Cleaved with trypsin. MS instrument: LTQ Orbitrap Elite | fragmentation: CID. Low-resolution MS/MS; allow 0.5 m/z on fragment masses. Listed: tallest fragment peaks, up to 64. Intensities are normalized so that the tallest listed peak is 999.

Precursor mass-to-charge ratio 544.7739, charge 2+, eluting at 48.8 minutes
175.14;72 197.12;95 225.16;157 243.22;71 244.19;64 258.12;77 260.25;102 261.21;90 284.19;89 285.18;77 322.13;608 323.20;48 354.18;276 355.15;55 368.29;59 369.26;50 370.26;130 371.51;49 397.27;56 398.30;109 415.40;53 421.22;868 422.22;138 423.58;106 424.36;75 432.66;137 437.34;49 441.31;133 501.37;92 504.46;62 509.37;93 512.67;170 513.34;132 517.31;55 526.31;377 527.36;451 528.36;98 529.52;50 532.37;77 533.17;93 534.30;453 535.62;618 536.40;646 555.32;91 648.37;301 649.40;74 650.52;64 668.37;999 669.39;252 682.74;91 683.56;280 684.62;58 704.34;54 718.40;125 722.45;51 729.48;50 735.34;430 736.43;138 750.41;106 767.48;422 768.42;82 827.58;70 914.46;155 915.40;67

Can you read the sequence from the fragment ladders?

The 2+ precursor ion, m/z 544.7739, has neutral mass 1087.533 Da.

With water plus a proton (19.018) as the starting point, the y ladder from the C-terminus reads:
y1 175.14: +156.12 = R
y2 322.13: +146.99 = possibly F, or M(+15.99)
y3 421.22: +99.09 = V
y4 534.30: +113.08 = L/I
y5 648.37: +114.07 = N
y6 735.34: +86.97 = S
Taking the last y ion from MH+ leaves 353.20 = residues not identified by this step

b series, reading in from the N-terminus, initial value a proton (1.007):
b2 225.16: +224.15 = possibly H + S (order not shown)
b3 354.18: +129.02 = E
b4 441.31: +87.13 = S
b5 555.32: +114.01 = N
b6 668.37: +113.05 = L/I
b7 767.48: +99.11 = V
b8 914.46: +146.98 = possibly F, or M(+15.99)
Delta (MH+ - H2O - last b): 156.07 = R

Partial sequence: (224.15 Da)ESNLV(146.98 Da)R. Mass does not tell L from I, so L stands for either.

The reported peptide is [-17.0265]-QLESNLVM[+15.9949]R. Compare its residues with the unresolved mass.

224.15 = [-17.0265]-QL (calculated 224.116)
146.98 = M[+15.9949] (calculated 147.035)
Peptide mass: 1087.533 Da (calculated).

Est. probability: 99%
Matched peaks: 175.14 is y1, 322.13 is y2, 421.22 is y3, 534.30 is y4, 648.37 is y5, 735.34 is y6, 368.29 is y6^2+, 432.66 is y7^2+, 225.16 is b2, 354.18 is b3, 441.31 is b4, 555.32 is b5, 668.37 is b6, 767.48 is b7, 914.46 is b8, 517.31 is y4-NH3, 718.40 is y6-NH3, 750.41 is b7-NH3, 197.12 is a2, 535.62 is parent-H2O^2+, 355.15 is b3 M+1, 422.22 is y3 M+1, 649.40 is y5 M+1, 669.39 is b6 M+1, 736.43 is y6 M+1, 768.42 is b7 M+1, 915.40 is b8 M+1